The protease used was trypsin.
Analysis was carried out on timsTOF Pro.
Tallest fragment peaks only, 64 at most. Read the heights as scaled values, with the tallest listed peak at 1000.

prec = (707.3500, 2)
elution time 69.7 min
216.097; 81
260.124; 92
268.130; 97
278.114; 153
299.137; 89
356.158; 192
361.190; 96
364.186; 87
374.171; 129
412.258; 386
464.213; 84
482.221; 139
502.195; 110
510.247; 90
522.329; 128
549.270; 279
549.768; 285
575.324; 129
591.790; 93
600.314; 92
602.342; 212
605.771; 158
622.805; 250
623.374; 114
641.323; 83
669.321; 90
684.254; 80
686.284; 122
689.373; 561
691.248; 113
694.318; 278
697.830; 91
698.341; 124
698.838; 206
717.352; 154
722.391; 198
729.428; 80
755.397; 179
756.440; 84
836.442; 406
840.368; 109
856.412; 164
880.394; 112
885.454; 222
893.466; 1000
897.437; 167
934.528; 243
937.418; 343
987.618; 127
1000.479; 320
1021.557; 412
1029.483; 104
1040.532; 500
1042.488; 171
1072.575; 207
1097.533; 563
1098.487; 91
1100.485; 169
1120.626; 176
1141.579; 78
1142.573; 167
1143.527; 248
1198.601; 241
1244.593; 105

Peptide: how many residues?
Length: 12 residues.

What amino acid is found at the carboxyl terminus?
R, that is, arginine.

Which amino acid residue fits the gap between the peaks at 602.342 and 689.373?
The step is 87.031; serine (S) has residue mass 87.032 and matches it.

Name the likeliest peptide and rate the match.
1. NTGTFGFSWQIR 99%

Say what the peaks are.
  602.34 y4
  689.37 y5
  836.44 y6
  893.47 y7
  1040.53 y8
  1141.58 y9
  1198.60 y10
  216.10 b2
  374.17 b4
  641.32 y11-H2O++
  356.16 b4-H2O
  698.34 precursor-H2O++
  698.84 precursor-NH3++
  260.12 internal TGT

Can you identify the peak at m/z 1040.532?
The peak at m/z 1040.532 belongs to y8, i.e. the last 8 residues (FGFSWQIR), charge 1+.

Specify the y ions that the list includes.
y4, y5, y6, y7, y8, y9 and y10.